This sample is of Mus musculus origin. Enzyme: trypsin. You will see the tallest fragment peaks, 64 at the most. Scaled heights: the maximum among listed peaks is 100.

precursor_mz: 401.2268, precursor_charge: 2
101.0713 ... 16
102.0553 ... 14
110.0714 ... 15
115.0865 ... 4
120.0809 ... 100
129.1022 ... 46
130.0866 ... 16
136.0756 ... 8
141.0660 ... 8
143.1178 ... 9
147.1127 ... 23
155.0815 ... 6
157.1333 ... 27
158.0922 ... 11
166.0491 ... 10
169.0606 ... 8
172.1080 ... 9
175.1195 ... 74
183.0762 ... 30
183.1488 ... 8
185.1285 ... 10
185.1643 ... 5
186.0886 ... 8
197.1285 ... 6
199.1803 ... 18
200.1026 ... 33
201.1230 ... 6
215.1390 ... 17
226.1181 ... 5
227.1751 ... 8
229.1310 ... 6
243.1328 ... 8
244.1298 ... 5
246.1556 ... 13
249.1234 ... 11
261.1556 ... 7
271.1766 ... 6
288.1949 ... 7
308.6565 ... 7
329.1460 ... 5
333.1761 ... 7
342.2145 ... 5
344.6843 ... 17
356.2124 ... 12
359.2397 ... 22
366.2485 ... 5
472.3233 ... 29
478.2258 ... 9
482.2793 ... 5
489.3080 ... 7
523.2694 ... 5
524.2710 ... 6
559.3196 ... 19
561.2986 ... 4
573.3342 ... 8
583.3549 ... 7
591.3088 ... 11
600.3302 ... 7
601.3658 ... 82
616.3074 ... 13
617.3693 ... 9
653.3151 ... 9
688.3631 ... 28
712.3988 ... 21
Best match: LEEAALR - 60% / another sequence or form - 40%
What each peak is: 102.0553 imm E, 158.0922 y1-NH3, 175.1195 y1, 215.1390 a2, 243.1328 b2, 271.1766 y2-NH3, 342.2145 y3-NH3, 344.6843 y6++, 359.2397 y3, 559.3196 y5, 688.3631 y6